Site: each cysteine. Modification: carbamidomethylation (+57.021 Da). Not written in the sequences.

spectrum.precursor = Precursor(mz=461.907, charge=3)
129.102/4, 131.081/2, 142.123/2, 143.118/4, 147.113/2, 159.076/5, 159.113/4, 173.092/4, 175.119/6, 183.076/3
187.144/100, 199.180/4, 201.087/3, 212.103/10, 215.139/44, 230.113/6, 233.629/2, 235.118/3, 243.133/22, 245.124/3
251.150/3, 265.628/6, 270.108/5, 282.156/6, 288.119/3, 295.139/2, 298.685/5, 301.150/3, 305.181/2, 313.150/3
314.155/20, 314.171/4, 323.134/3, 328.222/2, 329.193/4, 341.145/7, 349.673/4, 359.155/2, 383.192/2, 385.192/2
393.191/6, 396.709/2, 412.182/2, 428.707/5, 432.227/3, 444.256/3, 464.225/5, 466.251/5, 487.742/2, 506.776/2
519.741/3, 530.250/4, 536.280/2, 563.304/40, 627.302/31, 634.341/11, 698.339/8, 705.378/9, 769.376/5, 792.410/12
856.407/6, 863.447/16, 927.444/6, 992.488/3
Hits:
1) TLLEASAAPHAM(+15.99)R (99%)
Modified residues: oxidation on M12; Molecular formula: C58H98N18O19S; Monoisotopic mass: 1382.6976 Da; Intensity explained: 88%; Bonds covered: 10 of 12; Measured neutral mass: 1382.699 Da
Fragment annotation:
* 131.081 = int. AS-CO
* 159.076 = int. AS
* 173.092 = int. EA-CO
* 175.119 = y1
* 183.076 = int. EA-H2O
* 187.144 = a2
* 201.087 = int. EA
* 212.103 = int. ASA-H2O
* 215.139 = b2
* 230.113 = int. ASA
* 233.629 = y4-CH4SO²⁺
* 235.118 = int. PH
* 243.133 = int. LE
* 265.628 = y4²⁺
* 270.108 = int. EAS-H2O
* 282.156 = y5-CH4SO²⁺
* 288.119 = int. EAS
* 301.150 = int. ASAA
* 314.155 = y5²⁺
* 314.171 = int. LEA
* 328.222 = b3
* 329.193 = y3-CH4SO
* 349.673 = y6²⁺
* 359.155 = int. EASA
* 385.192 = y7²⁺
* 393.191 = y3
* 396.709 = y8-CH4SO²⁺
* 428.707 = y8²⁺
* 432.227 = y9-CH4SO²⁺
* 464.225 = y9²⁺
* 466.251 = y4-CH4SO
* 519.741 = y10-H2O²⁺
* 530.250 = y4
* 563.304 = y5-CH4SO
* 627.302 = y5
* 634.341 = y6-CH4SO
* 698.339 = y6
* 705.378 = y7-CH4SO
* 769.376 = y7
* 792.410 = y8-CH4SO
* 856.407 = y8
* 863.447 = y9-CH4SO
* 927.444 = y9
* 992.488 = y10-CH4SO

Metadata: Material from Homo sapiens was analysed. Experimental condition: clinical group: histologically normal; time: fetal; material: liver; extract: basic reversed-phase peptide fractionation; method: basic reversed-phase fractionation, LTQ Orbitrap Elite; fraction: 20. Precursors were fragmented using HCD.